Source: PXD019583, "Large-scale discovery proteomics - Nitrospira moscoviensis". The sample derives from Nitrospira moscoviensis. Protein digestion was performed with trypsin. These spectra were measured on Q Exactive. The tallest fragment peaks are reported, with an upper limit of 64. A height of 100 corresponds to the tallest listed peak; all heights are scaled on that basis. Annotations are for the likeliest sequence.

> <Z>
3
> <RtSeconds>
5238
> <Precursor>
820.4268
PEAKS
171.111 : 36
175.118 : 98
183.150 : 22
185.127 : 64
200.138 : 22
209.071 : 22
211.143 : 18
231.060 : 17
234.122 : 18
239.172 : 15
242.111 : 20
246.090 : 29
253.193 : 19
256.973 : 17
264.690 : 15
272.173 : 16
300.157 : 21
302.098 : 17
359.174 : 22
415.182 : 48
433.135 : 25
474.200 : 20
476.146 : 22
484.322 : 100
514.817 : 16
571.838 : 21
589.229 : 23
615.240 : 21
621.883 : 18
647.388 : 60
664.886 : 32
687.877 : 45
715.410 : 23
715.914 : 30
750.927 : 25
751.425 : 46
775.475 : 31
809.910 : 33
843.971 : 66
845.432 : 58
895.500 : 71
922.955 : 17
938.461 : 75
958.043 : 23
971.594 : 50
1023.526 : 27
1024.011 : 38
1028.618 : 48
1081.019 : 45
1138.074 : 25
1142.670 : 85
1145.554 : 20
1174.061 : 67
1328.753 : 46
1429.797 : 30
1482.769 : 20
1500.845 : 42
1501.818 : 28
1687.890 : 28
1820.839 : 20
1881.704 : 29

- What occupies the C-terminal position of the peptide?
  R, arginine.

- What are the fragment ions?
  175.118  y1
484.322  y4
647.388  y5
775.475  y6
971.594  y8
1028.618  y9
514.817  y9(2+)
1142.670  y10
571.838  y10(2+)
1328.753  y12
664.886  y12(2+)
1429.797  y13
715.410  y13(2+)
1500.845  y14
750.927  y14(2+)
843.971  y15(2+)
1138.074  y20(2+)
185.127  b2
300.157  b3
415.182  b4
231.060  int. DD
246.090  int. MN
359.174  int. MNL
474.200  int. DMNL
476.146  int. DDMN
715.914  y13(2+) 13C

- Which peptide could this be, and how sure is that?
  AIDDMNLWATSVNGPVKYPVIR 99%

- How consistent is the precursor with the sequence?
  By calculation the m/z is 820.4299, which means an error of -3.8 ppm.